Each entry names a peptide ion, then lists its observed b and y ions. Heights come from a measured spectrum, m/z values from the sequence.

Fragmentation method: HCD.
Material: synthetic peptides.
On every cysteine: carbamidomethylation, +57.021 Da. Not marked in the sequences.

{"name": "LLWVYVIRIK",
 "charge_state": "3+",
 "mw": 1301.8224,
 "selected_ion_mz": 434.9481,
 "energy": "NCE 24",
 "mz_values": [147.113, 227.175, 445.795, 529.382, 538.834, 595.376, 628.450, 791.514, 890.582],
 "intensity_values": [8, 18, 18, 21, 95, 49, 18, 100, 13],
 "label": ["y1", "b2", "y7 2+", "y4", "y8 2+", "y9 2+", "y5", "y6", "y7"]}

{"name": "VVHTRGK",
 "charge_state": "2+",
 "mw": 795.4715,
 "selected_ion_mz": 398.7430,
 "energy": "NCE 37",
 "mz_values": [147.113, 199.144, 204.134, 299.675, 336.203, 349.209, 360.235, 461.283, 598.342, 697.410],
 "intensity_values": [27, 8, 11, 85, 7, 13, 16, 77, 100, 18],
 "label": ["y1", "b2", "y2", "y5 2+", "b3", "y6 2+", "y3", "y4", "y5", "y6"]}

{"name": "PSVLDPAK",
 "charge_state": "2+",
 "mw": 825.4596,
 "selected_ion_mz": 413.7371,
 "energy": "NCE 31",
 "mz_values": [147.113, 185.092, 218.150, 284.160, 315.203, 397.245, 430.230, 512.271, 543.314, 642.382, 680.361, 729.414],
 "intensity_values": [32, 26, 9, 13, 100, 4, 9, 33, 15, 23, 2, 52],
 "label": ["y1", "b2", "y2", "b3", "y3", "b4", "y4", "b5", "y5", "y6", "b7", "y7"]}

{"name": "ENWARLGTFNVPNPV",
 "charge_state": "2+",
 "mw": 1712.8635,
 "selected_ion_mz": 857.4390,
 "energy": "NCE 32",
 "mz_values": [215.139, 244.093, 329.182, 426.235, 525.303, 595.291, 644.825, 657.310, 770.394, 827.416, 928.464, 1075.532, 1189.575, 1213.669, 1284.706, 1288.643, 1499.739],
 "intensity_values": [100, 2, 4, 28, 2, 2, 5, 4, 2, 2, 2, 3, 17, 1, 1, 33, 14],
 "label": ["y2", "b2", "y3", "y4", "y5", "b10 2+", "b11 2+", "b5", "b6", "b7", "b8", "b9", "b10", "y11", "y12", "b11", "b13"]}

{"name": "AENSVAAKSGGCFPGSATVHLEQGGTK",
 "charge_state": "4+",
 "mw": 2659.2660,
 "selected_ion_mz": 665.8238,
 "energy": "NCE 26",
 "mz_values": [147.113, 201.087, 315.130, 402.162, 435.227, 461.241, 614.320, 642.831, 673.330, 691.357, 697.009, 720.688, 732.389, 753.711, 764.891, 782.722, 820.736, 869.448, 873.417, 901.928, 945.444, 1045.010, 1381.707],
 "intensity_values": [10, 25, 17, 4, 7, 26, 5, 11, 7, 64, 16, 100, 6, 23, 17, 26, 57, 10, 4, 10, 15, 5, 6],
 "label": ["y1", "b2", "b3", "b4", "y8 2+", "y14 3+", "y12 2+", "y13 2+", "y20 3+", "y14 2+", "y21 3+", "y22 3+", "y7", "y23 3+", "y15 2+", "y24 3+", "y25 3+", "y8", "y17 2+", "y18 2+", "y19 2+", "y21 2+", "y14"]}

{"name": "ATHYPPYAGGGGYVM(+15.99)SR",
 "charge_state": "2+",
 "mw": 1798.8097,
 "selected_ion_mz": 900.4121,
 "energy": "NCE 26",
 "mz_values": [310.151, 473.214, 570.267, 664.309, 745.840, 814.370, 899.404, 901.420, 970.441, 1230.557, 1327.610, 1490.673],
 "intensity_values": [35, 61, 2, 68, 7, 11, 5, 4, 4, 11, 100, 9],
 "label": ["b3", "b4", "b5", "y13 2+", "y14 2+", "y15 2+", "y9", "b8", "y10", "y12", "y13", "y14"]}

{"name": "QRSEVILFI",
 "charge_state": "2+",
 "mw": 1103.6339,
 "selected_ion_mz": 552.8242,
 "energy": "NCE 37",
 "mz_values": [132.102, 279.170, 501.242, 600.310, 713.394, 826.478, 973.547],
 "intensity_values": [15, 38, 24, 58, 100, 75, 7],
 "label": ["y1", "y2", "b4", "b5", "b6", "b7", "b8"]}

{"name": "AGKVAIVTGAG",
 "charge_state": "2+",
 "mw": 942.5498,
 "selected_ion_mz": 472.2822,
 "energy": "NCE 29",
 "mz_values": [129.066, 147.076, 204.098, 257.161, 270.679, 305.146, 320.213, 356.229, 370.737, 399.248, 404.214, 427.266, 434.766, 517.298, 540.350, 588.335, 639.419, 740.466, 797.488, 815.499, 868.525, 872.520],
 "intensity_values": [71, 79, 49, 13, 2, 69, 13, 25, 16, 23, 26, 37, 5, 5, 100, 1, 65, 25, 71, 1, 1, 1],
 "label": ["b2", "y2", "y3", "b3", "b6 2+", "y4", "b7 2+", "b4", "b8 2+", "b9 2+", "y5", "b5", "b10 2+", "y6", "b6", "y7", "b7", "b8", "b9", "y9", "b10", "y10"]}

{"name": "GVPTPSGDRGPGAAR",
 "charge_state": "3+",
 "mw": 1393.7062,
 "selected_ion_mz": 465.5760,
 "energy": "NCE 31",
 "mz_values": [157.097, 175.119, 254.150, 342.699, 355.198, 374.215, 428.723, 434.220, 471.267, 472.239, 520.765, 528.289, 571.289, 610.805, 619.815, 684.390, 867.432],
 "intensity_values": [4, 2, 1, 4, 1, 1, 3, 1, 1, 9, 100, 1, 14, 5, 43, 1, 1],
 "label": ["b2", "y1", "b3", "y7 2+", "b4", "y4", "y9 2+", "b9 2+", "y5", "y10 2+", "y11 2+", "y6", "y12 2+", "b14 2+", "y13 2+", "y7", "b9"]}